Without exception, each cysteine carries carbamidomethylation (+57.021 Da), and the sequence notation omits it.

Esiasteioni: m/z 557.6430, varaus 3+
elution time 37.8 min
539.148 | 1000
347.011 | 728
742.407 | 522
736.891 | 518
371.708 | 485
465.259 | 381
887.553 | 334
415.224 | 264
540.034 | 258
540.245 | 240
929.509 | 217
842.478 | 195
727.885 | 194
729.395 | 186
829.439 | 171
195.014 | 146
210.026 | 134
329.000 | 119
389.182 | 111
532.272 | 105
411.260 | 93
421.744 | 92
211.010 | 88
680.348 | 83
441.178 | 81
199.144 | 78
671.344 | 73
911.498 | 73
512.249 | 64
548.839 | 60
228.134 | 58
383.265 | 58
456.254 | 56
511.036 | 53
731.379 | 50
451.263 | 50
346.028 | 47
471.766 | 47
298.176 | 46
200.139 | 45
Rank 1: VVITGMGALSPIGNDVK
Match confidence: 90%
Other candidates: -
Error: -0.1 ppm
Intensity explained: 44%
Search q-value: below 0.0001
Protein: 3-oxoacyl-[acyl-carrier-protein] synthase 2 (fabF, Q99VA6)
Position in protein: 7-23
Observed mass: 1669.907 Da
Peak labels:
mz,ion
532.272,y5
742.407,y7
371.708,y7^2
829.439,y8
415.224,y8^2
471.766,y9^2
680.348,y14^2
736.891,y15^2
199.144,b2
729.395,b8
842.478,b9
929.509,b10
671.344,y14-18^2
727.885,y15-18^2
911.498,b10-18
298.176,internal-LSP
411.260,internal-LSPI

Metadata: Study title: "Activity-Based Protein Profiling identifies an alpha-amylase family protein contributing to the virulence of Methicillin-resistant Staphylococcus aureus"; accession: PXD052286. Derived from Staphylococcus aureus. Activity-based protein profiling was used to find active retaining glycosidases in methicillin-resistant Staphylococcus aureus as possible drug targets. Live USA300 JE2 cells were labelled with a cocktail of three biotinylated glycosidase probes or with DMSO vehicle, in three biological replicates, and the probe-bound proteins were enriched on streptavidin and identified by LC-MS/MS. Candidate enzymes were then tested by CRISPRi silencing for growth, biofilm formation and virulence. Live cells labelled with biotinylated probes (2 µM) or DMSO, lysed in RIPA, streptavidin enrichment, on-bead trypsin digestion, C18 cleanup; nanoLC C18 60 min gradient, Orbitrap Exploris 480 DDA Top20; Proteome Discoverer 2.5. Recorded for this sample: strain: USA300 JE2; material: cells; medium: tryptic soy agar with 100 mM MgCl2; time: 24 h growth; extract: streptavidin enrichment of probe-labelled proteins. The proteins underwent trypsin digestion. For these spectra the fragmentation method was CID.